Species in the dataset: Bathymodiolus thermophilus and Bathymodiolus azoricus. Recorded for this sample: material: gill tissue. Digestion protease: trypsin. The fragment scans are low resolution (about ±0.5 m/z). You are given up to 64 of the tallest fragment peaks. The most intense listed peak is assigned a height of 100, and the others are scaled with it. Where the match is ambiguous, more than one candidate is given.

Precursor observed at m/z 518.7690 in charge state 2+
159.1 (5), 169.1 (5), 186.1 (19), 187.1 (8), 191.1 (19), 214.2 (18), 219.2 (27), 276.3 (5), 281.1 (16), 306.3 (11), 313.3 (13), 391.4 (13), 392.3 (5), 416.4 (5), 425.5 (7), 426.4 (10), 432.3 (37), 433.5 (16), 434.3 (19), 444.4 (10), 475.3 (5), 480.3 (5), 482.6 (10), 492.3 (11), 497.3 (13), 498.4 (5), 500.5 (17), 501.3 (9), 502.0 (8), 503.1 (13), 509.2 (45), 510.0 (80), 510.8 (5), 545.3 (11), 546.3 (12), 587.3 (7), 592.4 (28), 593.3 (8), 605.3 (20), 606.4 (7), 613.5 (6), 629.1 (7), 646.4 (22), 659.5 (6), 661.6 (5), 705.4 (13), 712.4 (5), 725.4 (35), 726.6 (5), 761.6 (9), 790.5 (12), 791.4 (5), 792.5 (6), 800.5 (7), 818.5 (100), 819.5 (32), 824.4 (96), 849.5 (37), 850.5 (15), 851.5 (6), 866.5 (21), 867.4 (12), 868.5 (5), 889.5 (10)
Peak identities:
432.3 y4
545.3 y5
646.4 y6
761.6 y7
818.5 y8
889.5 y9
219.2 b2
492.3 b5
605.3 b6
800.5 y8-H2O
587.3 b6-H2O
191.1 a2
510.0 prec-H2O++
606.4 b6 isotope
819.5 y8 isotope
Assignment: FAGDTLPSTK - 99%
Mods: none
Molecular formula: C46H73N11O16
Error: -0.2 ppm
Explained intensity: 38%
Bonds covered: 6 of 9
Observed mass: 1035.523 Da
Residues the ladder does not order: P7-K10